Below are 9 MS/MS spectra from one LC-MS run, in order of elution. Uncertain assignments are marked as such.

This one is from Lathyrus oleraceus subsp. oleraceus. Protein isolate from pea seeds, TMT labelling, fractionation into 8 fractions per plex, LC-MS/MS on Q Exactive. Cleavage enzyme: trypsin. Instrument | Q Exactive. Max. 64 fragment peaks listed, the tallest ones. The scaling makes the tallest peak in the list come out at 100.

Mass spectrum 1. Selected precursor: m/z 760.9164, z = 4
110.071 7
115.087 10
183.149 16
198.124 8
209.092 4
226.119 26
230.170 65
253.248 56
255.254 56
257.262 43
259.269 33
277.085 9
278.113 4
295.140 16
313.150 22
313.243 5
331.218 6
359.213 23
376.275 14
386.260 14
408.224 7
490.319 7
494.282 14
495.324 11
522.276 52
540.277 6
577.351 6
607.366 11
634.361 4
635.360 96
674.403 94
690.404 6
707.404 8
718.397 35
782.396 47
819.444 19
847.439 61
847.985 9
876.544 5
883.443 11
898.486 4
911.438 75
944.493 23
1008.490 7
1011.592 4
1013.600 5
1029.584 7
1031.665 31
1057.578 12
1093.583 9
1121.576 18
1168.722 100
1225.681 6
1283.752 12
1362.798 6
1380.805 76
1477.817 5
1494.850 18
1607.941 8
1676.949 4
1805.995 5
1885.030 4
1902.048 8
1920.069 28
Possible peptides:
#1 [TMT6plex]-EYLM[Oxidation]EPLPQSINPN[Deamidated]HK[TMT6plex]PSNK[TMT6plex], probable, 95%
Mass error: +1.9 ppm | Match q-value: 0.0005 | Taxon: Pisum sativum
Assigned peaks: imm. H = 110.07; int(PQ-CO) = 198.12; int(PQ) = 226.12; cleaved tag = 230.17; int(M[Oxidation]E) = 277.09; int(PQS-H2O) = 295.14; int(PQS) = 313.15; a1+ = 331.22; b1+ = 359.21; y1+ = 376.28; y2+ = 490.32; a2+ = 494.28; int(HK[TMT6plex]) = 495.32; b2+ = 522.28; int(PQSIN) = 540.28; y3+ = 577.35; a3+ = 607.37; b3+ = 635.36; y4+ = 674.40; int(PN[Deamidated]HK[TMT6plex]) = 707.40; b4-CH4SO+ = 718.40; b4+ = 782.40; b5-CH4SO+ = 847.44; y11++ = 847.99; a5+ = 883.44; b5+ = 911.44; b6-CH4SO+ = 944.49; b6+ = 1008.49; y5+ = 1031.67; b7-CH4SO+ = 1057.58; a7+ = 1093.58; b7+ = 1121.58; y6+ = 1168.72; y7+ = 1283.75; y8-H2O+ = 1362.80; y8+ = 1380.81; y9-NH3+ = 1477.82; y9+ = 1494.85; y10+ = 1607.94; y11-H2O+ = 1676.95; y12-NH3+ = 1806.00; y13-H2O+ = 1902.05; y13+ = 1920.07

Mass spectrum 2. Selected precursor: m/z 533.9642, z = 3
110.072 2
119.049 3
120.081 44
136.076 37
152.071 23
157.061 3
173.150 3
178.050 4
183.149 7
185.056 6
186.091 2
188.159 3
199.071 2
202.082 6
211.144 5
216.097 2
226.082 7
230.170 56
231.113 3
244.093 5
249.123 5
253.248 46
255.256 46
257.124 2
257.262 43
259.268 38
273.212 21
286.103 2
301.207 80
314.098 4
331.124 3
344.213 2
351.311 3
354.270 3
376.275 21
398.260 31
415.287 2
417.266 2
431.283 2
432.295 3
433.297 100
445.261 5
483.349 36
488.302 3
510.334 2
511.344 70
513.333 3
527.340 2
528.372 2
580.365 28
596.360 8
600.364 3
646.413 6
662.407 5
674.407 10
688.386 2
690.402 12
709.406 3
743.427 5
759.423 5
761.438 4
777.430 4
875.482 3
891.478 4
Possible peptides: not identified

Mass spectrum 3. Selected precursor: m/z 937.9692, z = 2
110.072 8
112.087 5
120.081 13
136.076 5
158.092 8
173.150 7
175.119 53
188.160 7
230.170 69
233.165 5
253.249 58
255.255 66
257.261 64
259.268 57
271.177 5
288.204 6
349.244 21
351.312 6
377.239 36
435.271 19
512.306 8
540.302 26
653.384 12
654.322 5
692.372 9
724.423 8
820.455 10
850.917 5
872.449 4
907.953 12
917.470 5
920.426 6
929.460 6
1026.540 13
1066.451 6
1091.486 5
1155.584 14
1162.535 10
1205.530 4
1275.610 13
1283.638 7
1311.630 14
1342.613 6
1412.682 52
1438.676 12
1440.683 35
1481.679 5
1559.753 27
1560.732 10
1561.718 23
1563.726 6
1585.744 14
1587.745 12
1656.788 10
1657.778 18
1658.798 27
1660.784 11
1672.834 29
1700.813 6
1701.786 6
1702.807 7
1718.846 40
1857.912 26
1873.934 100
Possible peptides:
#1 [TMT6plex]-FYLAGNHEQEFLR plus a sodium ion in place of a proton (+21.982 Da), site not determined, probable, 90%
Assigned peaks: imm. H = 110.07; imm. R-NH3 = 112.09; imm. F = 120.08; imm. Y = 136.08; y1-NH3+ = 158.09; y1+ = 175.12; cleaved tag = 230.17; y2-NH3+ = 271.18; y2+ = 288.20; a1+ = 349.24; b1+ = 377.24; y3+ = 435.27; a2+ = 512.31; b2+ = 540.30; b3+ = 653.38; y5+ = 692.37; b4+ = 724.42; b12++ = 850.92; precursor-NH3++ = 929.46; y10-NH3+ = 1205.53; a9+ = 1283.64; b9+ = 1311.63; a10+ = 1412.68; b10+ = 1440.68; y12-NH3+ = 1481.68; a11+ = 1559.75; b11+ = 1587.75; a12+ = 1672.83; b12+ = 1700.81

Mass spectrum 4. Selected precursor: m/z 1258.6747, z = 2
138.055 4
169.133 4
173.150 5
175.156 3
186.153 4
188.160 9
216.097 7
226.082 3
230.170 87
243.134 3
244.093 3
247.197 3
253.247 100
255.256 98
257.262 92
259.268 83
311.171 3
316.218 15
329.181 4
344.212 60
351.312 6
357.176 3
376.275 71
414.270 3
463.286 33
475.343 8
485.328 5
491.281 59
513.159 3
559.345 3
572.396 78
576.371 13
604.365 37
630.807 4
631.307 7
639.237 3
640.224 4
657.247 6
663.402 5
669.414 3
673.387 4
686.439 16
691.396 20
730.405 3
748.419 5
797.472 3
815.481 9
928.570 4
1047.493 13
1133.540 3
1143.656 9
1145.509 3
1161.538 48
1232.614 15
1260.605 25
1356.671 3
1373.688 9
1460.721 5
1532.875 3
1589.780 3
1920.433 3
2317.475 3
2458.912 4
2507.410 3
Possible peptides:
#1 [TMT6plex]-NFLSGSD[Dehydrated]DNVISQIENPVK[TMT6plex], outside chance, 35%
#2 [TMT6plex]-NFLSGSDD[Dehydrated]NVISQIENPVK[TMT6plex], outside chance, 35%
#3 [TMT6plex]-NFLSGS[Dehydrated]DDNVISQIENPVK[TMT6plex], outside chance, 20%
Localization is not certain.
Assigned peaks, taking the likeliest candidate: int(SQ) = 216.10; int(EN-H2O) = 226.08; cleaved tag = 230.17; int(IE) = 243.13; int(EN) = 244.09; int(NPV) = 311.17; a1+ = 316.22; int(ISQ) = 329.18; b1+ = 344.21; int(IEN) = 357.18; y1+ = 376.28; a2+ = 463.29; y2+ = 475.34; b2+ = 491.28; y3+ = 572.40; a3+ = 576.37; b3+ = 604.37; a4+ = 663.40; y4-NH3+ = 669.41; b4-H2O+ = 673.39; y4+ = 686.44; b4+ = 691.40; b5-H2O+ = 730.41; b5+ = 748.42; y5-H2O+ = 797.47; y5+ = 815.48; y6+ = 928.57; b8+ = 1047.49; a9+ = 1133.54; y8+ = 1143.66; b9+ = 1161.54; a10+ = 1232.61; b10+ = 1260.61; b11-NH3+ = 1356.67; b11+ = 1373.69; b12+ = 1460.72

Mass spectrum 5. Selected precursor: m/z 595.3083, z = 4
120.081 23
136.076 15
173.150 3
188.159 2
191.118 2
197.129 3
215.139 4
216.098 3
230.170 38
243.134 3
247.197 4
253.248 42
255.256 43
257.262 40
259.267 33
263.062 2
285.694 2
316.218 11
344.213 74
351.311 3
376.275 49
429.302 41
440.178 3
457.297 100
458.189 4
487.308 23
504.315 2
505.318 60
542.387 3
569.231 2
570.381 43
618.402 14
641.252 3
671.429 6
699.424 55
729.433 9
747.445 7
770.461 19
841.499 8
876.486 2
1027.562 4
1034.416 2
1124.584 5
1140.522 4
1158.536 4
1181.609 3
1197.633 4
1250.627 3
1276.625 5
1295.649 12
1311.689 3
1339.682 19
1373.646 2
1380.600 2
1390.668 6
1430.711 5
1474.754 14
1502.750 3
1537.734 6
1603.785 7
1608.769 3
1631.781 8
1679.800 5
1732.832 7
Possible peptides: no confident match

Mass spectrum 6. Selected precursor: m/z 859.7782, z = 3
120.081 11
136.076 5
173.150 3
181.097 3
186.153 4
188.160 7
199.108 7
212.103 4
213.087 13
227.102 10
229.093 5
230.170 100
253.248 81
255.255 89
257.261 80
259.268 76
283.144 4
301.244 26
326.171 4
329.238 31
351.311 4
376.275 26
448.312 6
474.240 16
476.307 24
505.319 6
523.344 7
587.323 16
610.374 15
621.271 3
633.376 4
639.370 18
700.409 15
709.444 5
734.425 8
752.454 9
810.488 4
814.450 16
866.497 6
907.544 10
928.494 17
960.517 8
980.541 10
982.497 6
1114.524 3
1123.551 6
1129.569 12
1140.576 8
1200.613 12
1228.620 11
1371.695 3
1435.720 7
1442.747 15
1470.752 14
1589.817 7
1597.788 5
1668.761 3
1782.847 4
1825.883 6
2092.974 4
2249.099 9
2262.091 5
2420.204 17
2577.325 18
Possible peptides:
#1 [TMT6plex]-VFYLGGNPEIEFPETQEK[TMT6plex] with a sodium ion in place of a proton (+21.982 Da) (unlocalised), probable, 90%
Taxon: Pisum sativum
Assigned peaks: imm. F = 120.08; imm. Y = 136.08; int(GGN) = 229.09; cleaved tag = 230.17; a1+ = 301.24; b1+ = 329.24; y1+ = 376.28; a2+ = 448.31; b2+ = 476.31; y2+ = 505.32; y3+ = 633.38; b3+ = 639.37; y4+ = 734.43; b4+ = 752.45; b6+ = 866.50; y6+ = 960.52; b7+ = 980.54; y9+ = 1371.70; a11+ = 1442.75; b11+ = 1470.75; y11+ = 1597.79; y14+ = 1825.88; y17+ = 2249.10; precursor+ = 2577.33

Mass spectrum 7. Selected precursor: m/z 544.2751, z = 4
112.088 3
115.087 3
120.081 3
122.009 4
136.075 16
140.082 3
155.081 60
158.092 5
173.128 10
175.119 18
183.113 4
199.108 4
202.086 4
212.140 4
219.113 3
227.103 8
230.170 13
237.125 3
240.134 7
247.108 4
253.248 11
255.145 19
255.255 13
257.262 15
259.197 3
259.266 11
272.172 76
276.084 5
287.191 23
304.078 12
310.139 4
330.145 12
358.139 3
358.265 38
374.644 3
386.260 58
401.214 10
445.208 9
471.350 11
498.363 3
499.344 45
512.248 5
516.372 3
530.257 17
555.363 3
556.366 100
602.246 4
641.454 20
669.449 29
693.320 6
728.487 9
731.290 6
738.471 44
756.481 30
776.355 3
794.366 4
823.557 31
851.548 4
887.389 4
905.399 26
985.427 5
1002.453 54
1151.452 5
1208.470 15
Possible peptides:
#1 [+229.1629]-GVLGLSLPGC[+45.9877]PE[-18.0106]TYEEPR, outside chance, 25%
#2 [+229.1629]-GVLGLSLPGC[+45.9877]PET[-18.0106]YEEPR, outside chance, 15%
Localization is not certain.
Assigned peaks, taking the likeliest candidate: imm. R-NH3 = 112.09; imm. Y = 136.08; int(PG) = 155.08; y1-NH3+ = 158.09; y1+ = 175.12; int(EP-CO) = 199.11; int(EP) = 227.10; cleaved tag = 230.17; y2-NH3+ = 255.15; a1+ = 259.20; y2+ = 272.17; b1+ = 287.19; int(PGC[+45.9877]) = 304.08; int(PE[-18.0106]T) = 310.14; a2+ = 358.27; b2+ = 386.26; y3+ = 401.21; a3+ = 471.35; b3+ = 499.34; y4-H2O+ = 512.25; y4+ = 530.26; b4+ = 556.37; int(PE[-18.0106]TYE) = 602.25; a5+ = 641.45; b5+ = 669.45; y5+ = 693.32; a6+ = 728.49; int(PE[-18.0106]TYEE) = 731.29; b6-H2O+ = 738.47; b6+ = 756.48; y6-H2O+ = 776.36; y6+ = 794.37; b7-H2O+ = 851.55; y7-H2O+ = 887.39; y7+ = 905.40; y8-NH3+ = 985.43; y8+ = 1002.45; y9+ = 1151.45; y10+ = 1208.47

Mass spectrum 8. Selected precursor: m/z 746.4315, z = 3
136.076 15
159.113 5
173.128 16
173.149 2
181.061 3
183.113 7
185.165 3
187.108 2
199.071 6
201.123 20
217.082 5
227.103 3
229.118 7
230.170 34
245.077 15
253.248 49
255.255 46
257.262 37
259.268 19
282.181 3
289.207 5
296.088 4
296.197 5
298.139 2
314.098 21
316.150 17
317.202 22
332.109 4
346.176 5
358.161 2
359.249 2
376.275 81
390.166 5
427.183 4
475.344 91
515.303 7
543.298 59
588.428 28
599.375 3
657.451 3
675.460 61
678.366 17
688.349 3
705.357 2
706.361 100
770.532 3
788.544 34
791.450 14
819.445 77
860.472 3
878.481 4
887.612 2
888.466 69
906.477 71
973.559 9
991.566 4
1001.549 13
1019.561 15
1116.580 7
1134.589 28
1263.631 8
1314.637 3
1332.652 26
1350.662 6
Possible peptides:
#1 [TMT6plex]-SPEYLSLN[Deamidated]ESVISLVK[TMT6plex], secure, 99%
Mass error: +5.3 ppm | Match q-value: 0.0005 | Taxon: Pisum sativum
Assigned peaks: imm. Y = 136.08; int(SV-CO) = 159.11; int(LS-CO) = 173.13; int(LS-H2O) = 183.11; int(SV) = 187.11; int(ES-H2O) = 199.07; int(LS) = 201.12; int(ES) = 217.08; int(PE) = 227.10; int(LN[Deamidated]) = 229.12; cleaved tag = 230.17; int(N[Deamidated]E) = 245.08; a1+ = 289.21; int(SLN[Deamidated]-H2O) = 298.14; int(N[Deamidated]ES-H2O) = 314.10; int(SLN[Deamidated]) = 316.15; b1+ = 317.20; int(N[Deamidated]ES) = 332.11; int(LN[Deamidated]E) = 358.16; y1-NH3+ = 359.25; y1+ = 376.28; int(PEY) = 390.17; y2+ = 475.34; a3+ = 515.30; b3+ = 543.30; y3+ = 588.43; y4-H2O+ = 657.45; y4+ = 675.46; a4+ = 678.37; b4-H2O+ = 688.35; b4+ = 706.36; y5-H2O+ = 770.53; y5+ = 788.54; a5+ = 791.45; b5+ = 819.45; a6+ = 878.48; y6+ = 887.61; b6-H2O+ = 888.47; b6+ = 906.48; a7+ = 991.57; b7-H2O+ = 1001.55; b7+ = 1019.56; b8-H2O+ = 1116.58; b8+ = 1134.59; b9+ = 1263.63; b10-H2O+ = 1332.65; b10+ = 1350.66

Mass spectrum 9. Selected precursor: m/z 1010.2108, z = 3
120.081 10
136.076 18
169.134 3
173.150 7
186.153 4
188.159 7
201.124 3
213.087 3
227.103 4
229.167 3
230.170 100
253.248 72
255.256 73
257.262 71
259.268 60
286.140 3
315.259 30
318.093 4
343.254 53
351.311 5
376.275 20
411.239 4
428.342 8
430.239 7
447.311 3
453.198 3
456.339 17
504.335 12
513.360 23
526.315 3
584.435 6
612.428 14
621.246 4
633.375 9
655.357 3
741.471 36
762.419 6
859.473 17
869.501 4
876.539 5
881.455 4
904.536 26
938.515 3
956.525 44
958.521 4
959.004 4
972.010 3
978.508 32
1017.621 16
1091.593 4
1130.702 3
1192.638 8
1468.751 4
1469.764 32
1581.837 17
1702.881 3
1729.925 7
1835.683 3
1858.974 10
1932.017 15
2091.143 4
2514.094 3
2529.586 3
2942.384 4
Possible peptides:
#1 [TMT6plex]-LIGVEYIISDDIFETLPPEEQK[TMT6plex], carrying a sodium ion in place of a proton (+21.982 Da) at an undetermined site, probable, 90%
Taxon: Pisum sativum
Assigned peaks: imm. F = 120.08; imm. Y = 136.08; int(IS) = 201.12; int(PE) = 227.10; cleaved tag = 230.17; int(GVE) = 286.14; a1+ = 315.26; int(SDD) = 318.09; b1+ = 343.25; y1+ = 376.28; a2+ = 428.34; y5++ = 430.24; int(PPEE) = 453.20; b2+ = 456.34; y2+ = 504.34; b3+ = 513.36; a4+ = 584.44; b4+ = 612.43; y3+ = 633.38; b5+ = 741.47; y4+ = 762.42; y5+ = 859.47; a6+ = 876.54; b6+ = 904.54; y6-H2O+ = 938.52; y6+ = 956.53; b7+ = 1017.62; b8+ = 1130.70; y10+ = 1468.75; y11+ = 1581.84; b14+ = 1858.97